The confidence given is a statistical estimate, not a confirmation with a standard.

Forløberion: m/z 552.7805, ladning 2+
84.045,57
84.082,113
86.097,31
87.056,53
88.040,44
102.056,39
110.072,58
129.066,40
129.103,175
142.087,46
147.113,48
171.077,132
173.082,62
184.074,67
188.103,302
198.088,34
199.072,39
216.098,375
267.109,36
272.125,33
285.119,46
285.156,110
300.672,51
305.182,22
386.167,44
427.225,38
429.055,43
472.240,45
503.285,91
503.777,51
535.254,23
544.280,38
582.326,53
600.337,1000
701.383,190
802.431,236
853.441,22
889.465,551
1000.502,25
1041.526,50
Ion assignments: 147.113 -> y1, 305.182 -> y3, 503.285 -> y5, 600.337 -> y6, 300.672 -> y6++, 701.383 -> y7, 802.431 -> y8, 889.465 -> y9, 216.098 -> b2, 129.103 -> y1-H2O, 582.326 -> y6-H2O, 198.088 -> b2-H2O, 199.072 -> b2-NH3, 285.119 -> b3-H2O, 386.167 -> b4-H2O, 87.056 -> a1, 188.103 -> a2, 84.082 -> immonium K-NH3
Peptide: NTSTTPPTSAK
Conf.: 99%
Other possibilities: -
Modifications: none | Calculated monoisotopic mass: 1103.5459 Da | Error: +0.5 ppm | Share of listed intensity explained: 76% | Taxon: Homo sapiens | Neutral mass: 1103.546 Da

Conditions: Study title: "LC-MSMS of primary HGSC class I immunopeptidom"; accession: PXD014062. In terms of species, the sample is from Homo sapiens. Sample conditions: material: ovarian tumor tissue; clinical group: high-grade serous ovarian carcinoma; extract: MHC class I immunoprecipitated peptides (W6/32). Digestion: none; peptides measured without protease treatment. Data acquired on Q Exactive HF.